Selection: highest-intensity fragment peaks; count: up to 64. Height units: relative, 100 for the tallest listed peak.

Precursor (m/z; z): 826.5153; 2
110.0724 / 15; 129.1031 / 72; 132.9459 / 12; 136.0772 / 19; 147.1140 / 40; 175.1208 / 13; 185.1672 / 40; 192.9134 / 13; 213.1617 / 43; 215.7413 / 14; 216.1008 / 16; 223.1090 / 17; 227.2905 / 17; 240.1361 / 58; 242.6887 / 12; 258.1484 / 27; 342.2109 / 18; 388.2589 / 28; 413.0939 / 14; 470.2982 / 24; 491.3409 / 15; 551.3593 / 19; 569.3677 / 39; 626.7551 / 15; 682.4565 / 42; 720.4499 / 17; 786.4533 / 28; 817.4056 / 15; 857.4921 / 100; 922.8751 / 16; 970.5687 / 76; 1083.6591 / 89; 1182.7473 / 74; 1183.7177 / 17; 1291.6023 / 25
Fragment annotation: 147.11 = y1 +K, 388.26 = y4 +AAV, 786.45 = y8, 857.49 = y9 +A, 970.57 = y10 +I, 1083.66 = y11 +L, 213.16 = b2 +VI, 470.30 = b4 +EK, 569.37 = b5 +V, 682.46 = b6 +L, 129.10 = y1-H2O, 551.36 = b5-H2O, 185.17 = a2, 240.14 = internal EK-H2O, 258.15 = internal EK
Leading candidate: VIEKVLIANNGIAAVK, probability 99%
Modified residues: none
Elemental formula: C75H134N20O21
Calculated monoisotopic mass: 1651.0032 Da
Precursor error: +7.7 ppm
Matched intensity: 66%
Cleavages seen: 8 of 15
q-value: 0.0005

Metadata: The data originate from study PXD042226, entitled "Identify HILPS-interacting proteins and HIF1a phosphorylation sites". Derived from Homo sapiens. Enzyme used for proteolysis: trypsin. The peptide ions were fragmented by HCD; the mass spectrometer was Q Exactive.